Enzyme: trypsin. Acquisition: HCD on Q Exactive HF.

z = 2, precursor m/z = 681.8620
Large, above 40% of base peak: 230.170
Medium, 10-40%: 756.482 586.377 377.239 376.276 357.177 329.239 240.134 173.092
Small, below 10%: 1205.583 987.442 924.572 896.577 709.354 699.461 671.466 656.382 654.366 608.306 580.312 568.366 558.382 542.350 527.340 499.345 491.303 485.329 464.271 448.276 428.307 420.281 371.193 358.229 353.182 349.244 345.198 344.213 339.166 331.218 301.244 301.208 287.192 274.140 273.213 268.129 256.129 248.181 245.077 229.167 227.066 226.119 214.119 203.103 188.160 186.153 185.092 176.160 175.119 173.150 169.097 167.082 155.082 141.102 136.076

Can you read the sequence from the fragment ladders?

The 2+ precursor ion, m/z 681.8620, has neutral mass 1361.709 Da.

From a start of water plus a proton (19.018), the y ions read from the C-terminal end:
y1 376.276: +357.258 = K(+229.16)
y2 491.303: +115.027 = D
y3 654.366: +163.063 = Y
From the final y ion to the whole peptide (MH+): 708.35 = residues left unassigned

From a start of one proton (1.007), the b ions read from the N-terminal end:
b1 377.239: +376.232 = F with the terminal +229.16
b2 448.276: +71.037 = A
b3 608.306: +160.030 = C(+57.02)
b4 709.354: +101.048 = T
b6 987.442: +278.088 = a gap, perhaps D + Y, or M + M(+15.99)
Going from the last b ion to the whole peptide (MH+ minus water): 357.26 = K(+229.16)

The peptide comes out as (+229.16)-FAC(+57.02)TYDK(+229.16), calculated mass 1361.706 Da.

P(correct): 0.99
Peak labels: y1 376.28, y2 491.30, y3 654.37, b1 377.24, b2 448.28, b3 608.31, b4 709.35, b6 987.44, a1 349.24, a2 420.28, a3 580.31, imm Y 136.08, intact tag 230.17